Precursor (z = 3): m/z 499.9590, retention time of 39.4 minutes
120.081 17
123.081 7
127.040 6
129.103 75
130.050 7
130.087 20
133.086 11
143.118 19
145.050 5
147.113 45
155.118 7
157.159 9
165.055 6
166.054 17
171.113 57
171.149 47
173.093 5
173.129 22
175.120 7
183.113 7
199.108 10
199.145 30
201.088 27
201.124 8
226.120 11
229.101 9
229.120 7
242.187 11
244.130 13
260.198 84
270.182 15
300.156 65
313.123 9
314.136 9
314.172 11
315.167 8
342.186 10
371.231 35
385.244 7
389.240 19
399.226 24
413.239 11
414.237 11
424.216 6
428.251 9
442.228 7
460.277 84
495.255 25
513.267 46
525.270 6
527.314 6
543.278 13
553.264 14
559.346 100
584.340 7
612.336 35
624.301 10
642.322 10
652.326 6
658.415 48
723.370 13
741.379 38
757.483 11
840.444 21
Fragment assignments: y1 (147.113) | y2 (260.198) | y3 (389.240) | y4 (460.277) | y5 (559.346) | y6 (658.415) | y7 (757.483) | b2 (199.108) | b3 (314.136) | b4 (442.228) | b5 (513.267) | b6 (612.336) | b7 (741.379) | b8 (840.444) | y1-H2O (129.103) | y1-NH3 (130.087) | y2-H2O (242.187) | y3-H2O (371.231) | b4-H2O (424.216) | b5-H2O (495.255) | b7-H2O (723.370) | a2 (171.113) | a4 (414.237) | a6 (584.340) | VV-CO internal (171.149) | AE-CO internal (173.093) | VV internal (199.145) | AE internal (201.088) | ID-CO internal (201.124) | ID internal (229.120) | DK internal (244.130) | VVA internal (270.182) | AVE internal (300.156) | AEL internal (314.172) | DKA internal (315.167) | AVEV internal (399.226) | VAEL internal (413.239) | IDKA internal (428.251)
Best hit: [Formyl]-GIDKAVEVVVAELK [probable]
Mods: formylation on the N-terminus; Formula: C67H116N16O22; Calculated monoisotopic mass: 1496.8450 Da; Precursor mass error: +6.8 ppm; Matched intensity: 81%; Bond coverage: 12 of 13; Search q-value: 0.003; Neutral mass: 1496.855 Da

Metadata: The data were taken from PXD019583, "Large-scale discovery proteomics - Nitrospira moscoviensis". Species sampled: Nitrospira moscoviensis. The sample: strain: M-1; genome: NZ_CP011801.1; material: cells; medium: NOB mineral salts medium with nitrite; setting: membrane bioreactor, steady state; extract: membrane protein fraction (DDM solubilised). Protein cleavage by trypsin. Acquisition instrument: Q Exactive.